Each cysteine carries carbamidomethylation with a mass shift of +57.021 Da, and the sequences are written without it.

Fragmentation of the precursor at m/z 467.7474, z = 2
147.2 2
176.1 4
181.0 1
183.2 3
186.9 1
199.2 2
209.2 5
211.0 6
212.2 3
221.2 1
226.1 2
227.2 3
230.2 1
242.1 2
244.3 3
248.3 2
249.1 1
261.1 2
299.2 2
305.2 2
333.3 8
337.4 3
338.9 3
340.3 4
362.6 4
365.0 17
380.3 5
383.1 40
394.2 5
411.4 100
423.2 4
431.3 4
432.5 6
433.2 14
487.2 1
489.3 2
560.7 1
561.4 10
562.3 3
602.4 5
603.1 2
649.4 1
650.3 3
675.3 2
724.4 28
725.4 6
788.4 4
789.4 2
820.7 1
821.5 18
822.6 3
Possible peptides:
* LPYLDADK (prob. 99%)
Modifications: none
Elemental formula: C43H67N9O14
Calculated monoisotopic mass: 933.4807 Da
Share of listed intensity explained: 55%
Cleavages seen: 5 of 7
Protein match: Carboxy-terminal processing protease CtpA (ctpA, O34666)
Species: Bacillus subtilis
Neutral mass: 933.480 Da
Residues whose order the peaks leave open: L4-D5, A6-D7
Fragment ions: 147.2 -> y1; 183.2 -> a2; 333.3 -> y3; 411.4 -> y7 2+; 431.3 -> y4-NH3; 561.4 -> y5; 562.3 -> y5 M+1; 602.4 -> b5; 724.4 -> y6; 725.4 -> y6 M+1; 788.4 -> b7; 789.4 -> b7 M+1; 821.5 -> y7; 822.6 -> y7 M+1

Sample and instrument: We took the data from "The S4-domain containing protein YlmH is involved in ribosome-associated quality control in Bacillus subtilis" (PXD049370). The origin of the sample is Bacillus subtilis subsp. subtilis str. 168. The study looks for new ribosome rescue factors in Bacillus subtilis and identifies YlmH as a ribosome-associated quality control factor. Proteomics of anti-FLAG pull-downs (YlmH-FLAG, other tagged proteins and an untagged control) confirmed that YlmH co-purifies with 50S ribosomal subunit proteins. Conditions of this sample: strain: 168; material: cells; medium: LB; extract: anti-FLAG affinity pull-down, in-gel tryptic digest. Proteins were subjected to digestion with trypsin. The experiment used Q Exactive Plus as its mass spectrometer. Fragment masses are of low resolution, good to about 0.5 m/z.